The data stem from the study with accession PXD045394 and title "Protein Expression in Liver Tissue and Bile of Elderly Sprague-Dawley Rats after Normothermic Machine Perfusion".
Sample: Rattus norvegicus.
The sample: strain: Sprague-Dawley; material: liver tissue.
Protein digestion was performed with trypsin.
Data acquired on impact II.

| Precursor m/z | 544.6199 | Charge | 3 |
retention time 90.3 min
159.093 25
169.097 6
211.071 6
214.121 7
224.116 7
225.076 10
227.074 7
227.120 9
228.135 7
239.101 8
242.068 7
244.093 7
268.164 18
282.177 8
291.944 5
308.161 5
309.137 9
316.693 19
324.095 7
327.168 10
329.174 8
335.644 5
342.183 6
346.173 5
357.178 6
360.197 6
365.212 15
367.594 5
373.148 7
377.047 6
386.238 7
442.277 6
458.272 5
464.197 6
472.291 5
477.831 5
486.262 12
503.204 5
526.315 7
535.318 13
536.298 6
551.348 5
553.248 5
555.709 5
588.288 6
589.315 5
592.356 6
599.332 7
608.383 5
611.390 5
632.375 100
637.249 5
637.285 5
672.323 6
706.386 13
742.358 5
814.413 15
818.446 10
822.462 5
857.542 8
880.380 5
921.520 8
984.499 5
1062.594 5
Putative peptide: AGVNVEPFWPGLFAK
Match confidence: almost certain
Chemical formula: C80H114N18O19 | Theoretical neutral mass: 1630.8508 Da | Explained intensity: 41% | Bond coverage: 7 of 14 | Specificity: one end was not made by the enzyme | Order taken from the database: A1-V3, V5-E6, P7-F8, G11-L12, F13-K15
Ion assignments:
* 365.212 = y3
* 535.318 = y5
* 268.164 = y5 2+
* 632.375 = y6
* 316.693 = y6 2+
* 818.446 = y7
* 1062.594 = y9
* 228.135 = b3
* 342.183 = b4
* 814.413 = b8
* 159.093 = Imm-W